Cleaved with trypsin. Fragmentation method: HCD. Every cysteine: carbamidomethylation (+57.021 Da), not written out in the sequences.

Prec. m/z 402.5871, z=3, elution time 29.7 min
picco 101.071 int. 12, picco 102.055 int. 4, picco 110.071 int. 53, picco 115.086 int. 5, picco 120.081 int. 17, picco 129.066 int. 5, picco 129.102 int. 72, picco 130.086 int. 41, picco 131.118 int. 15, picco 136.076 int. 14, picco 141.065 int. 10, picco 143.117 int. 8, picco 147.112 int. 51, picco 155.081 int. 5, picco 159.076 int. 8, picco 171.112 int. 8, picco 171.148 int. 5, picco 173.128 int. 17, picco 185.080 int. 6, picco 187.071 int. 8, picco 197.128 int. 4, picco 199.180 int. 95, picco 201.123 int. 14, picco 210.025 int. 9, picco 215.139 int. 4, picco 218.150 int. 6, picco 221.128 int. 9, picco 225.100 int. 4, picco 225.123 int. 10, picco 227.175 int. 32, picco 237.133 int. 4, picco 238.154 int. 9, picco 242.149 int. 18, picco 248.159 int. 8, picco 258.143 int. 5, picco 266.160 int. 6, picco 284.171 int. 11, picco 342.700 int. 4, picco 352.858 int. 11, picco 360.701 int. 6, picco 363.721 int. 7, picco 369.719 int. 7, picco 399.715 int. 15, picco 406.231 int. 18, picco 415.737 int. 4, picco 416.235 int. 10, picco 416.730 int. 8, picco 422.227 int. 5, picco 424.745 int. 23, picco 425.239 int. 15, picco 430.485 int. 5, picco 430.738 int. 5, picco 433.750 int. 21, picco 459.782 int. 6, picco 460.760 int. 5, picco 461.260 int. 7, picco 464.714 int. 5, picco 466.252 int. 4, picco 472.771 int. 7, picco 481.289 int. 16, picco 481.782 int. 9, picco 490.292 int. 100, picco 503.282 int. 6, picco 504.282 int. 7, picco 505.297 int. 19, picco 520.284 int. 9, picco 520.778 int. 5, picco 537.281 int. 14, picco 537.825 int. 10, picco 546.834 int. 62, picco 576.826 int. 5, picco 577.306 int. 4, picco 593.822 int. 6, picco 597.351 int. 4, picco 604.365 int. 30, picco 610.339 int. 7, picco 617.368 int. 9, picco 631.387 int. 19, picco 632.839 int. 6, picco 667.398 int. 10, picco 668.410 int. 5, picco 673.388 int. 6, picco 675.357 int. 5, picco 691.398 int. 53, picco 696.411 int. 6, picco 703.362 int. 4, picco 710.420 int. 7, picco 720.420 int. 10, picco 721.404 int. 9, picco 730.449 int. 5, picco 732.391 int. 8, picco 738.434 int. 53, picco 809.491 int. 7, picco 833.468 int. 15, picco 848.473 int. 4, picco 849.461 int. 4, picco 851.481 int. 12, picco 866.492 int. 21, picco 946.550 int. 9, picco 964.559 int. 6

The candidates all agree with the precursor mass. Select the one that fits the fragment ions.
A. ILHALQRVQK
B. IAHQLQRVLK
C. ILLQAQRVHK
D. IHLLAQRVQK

C = ILLQAQRVHK.

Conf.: very strong
Marked peaks:
mz,ion
147.112,y1
284.171,y2
667.398,y5
738.434,y6
369.719,y6²⁺
866.492,y7
433.750,y7²⁺
490.292,y8²⁺
546.834,y9²⁺
227.175,b2
129.102,y1-H2O
130.086,y1-NH3
266.160,y2-H2O
721.404,y6-NH3
849.461,y7-NH3
425.239,y7-NH3²⁺
481.782,y8-NH3²⁺
199.180,a2
237.133,int(VH)
242.149,int(LQ)
101.071,Q immonium
110.071,H immonium